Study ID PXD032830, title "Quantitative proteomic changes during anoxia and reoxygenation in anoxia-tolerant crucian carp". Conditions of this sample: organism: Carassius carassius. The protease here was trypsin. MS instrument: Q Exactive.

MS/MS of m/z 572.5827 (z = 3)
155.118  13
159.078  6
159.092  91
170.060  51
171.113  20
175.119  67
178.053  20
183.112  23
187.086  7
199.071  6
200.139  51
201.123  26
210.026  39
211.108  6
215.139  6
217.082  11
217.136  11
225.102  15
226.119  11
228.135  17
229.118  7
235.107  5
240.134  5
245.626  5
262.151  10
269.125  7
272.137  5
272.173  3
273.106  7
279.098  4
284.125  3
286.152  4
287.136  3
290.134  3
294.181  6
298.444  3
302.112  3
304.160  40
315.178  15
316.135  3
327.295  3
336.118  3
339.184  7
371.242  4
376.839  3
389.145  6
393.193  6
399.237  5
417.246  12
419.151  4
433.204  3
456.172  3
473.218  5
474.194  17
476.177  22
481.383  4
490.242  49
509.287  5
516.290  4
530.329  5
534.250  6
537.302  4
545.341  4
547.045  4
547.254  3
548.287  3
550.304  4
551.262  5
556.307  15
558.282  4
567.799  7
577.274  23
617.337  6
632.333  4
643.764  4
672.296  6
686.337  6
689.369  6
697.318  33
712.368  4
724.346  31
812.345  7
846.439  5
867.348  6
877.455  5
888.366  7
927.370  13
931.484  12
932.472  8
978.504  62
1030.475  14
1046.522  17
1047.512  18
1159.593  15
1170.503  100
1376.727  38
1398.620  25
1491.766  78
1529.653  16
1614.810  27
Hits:
  WMIDSRDDYTEER (prob. 99%)
Elemental formula: C72H106N20O27S; Mass error: +0.3 ppm; Backbone bonds with an ion: 10 of 12; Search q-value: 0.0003; Order not shown by the fragments: I3-D4, S5-R6
Peak annotations: 1170.503: y9, 159.092: imm(W), 175.119: y1, 304.160: y2, 697.318: y5, 1398.620: y11, 474.194: DSRD internal, 1529.653: y12, 927.370: y7, 812.345: y6, 534.250: y4, 286.152: y2-H2O, 290.134: a2, 433.204: y3, 287.136: y2-NH3